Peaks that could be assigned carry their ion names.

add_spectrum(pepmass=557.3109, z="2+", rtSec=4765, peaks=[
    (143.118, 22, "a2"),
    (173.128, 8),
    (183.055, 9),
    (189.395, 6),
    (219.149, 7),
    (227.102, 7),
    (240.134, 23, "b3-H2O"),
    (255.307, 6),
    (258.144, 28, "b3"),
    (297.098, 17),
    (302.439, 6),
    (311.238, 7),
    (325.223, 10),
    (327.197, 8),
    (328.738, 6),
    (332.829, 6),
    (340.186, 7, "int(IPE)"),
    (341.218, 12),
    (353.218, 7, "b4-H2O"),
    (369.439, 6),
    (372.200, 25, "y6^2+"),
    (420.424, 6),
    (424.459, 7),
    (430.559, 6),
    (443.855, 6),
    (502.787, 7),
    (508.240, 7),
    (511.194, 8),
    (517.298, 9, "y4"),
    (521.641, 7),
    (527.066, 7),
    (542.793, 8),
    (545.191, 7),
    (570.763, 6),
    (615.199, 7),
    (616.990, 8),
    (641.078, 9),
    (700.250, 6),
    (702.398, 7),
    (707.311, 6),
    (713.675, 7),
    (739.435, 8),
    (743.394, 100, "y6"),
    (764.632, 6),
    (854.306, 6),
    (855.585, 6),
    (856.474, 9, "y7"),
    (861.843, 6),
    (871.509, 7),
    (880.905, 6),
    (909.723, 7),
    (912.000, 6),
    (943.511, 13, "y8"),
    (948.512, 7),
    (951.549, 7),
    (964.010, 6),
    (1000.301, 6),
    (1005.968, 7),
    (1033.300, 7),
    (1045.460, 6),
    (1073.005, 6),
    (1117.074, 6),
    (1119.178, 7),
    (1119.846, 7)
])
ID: GLSIPELQEK
Confidence: 90%
PTMs: none
Theoretical neutral mass: 1112.6077 Da
Mass error: -0.4 ppm
Neutral mass: 1112.607 Da
Residues whose order the peaks leave open: G1-L2, P5-E6, L7-K10

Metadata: Source organism: Chlamydomonas reinhardtii. Experimental condition: material: soluble secretome of mating gametes; extract: SDS-PAGE gel slice, tryptic digest. The sample was digested using trypsin. The mass spectrometer was Orbitrap Fusion.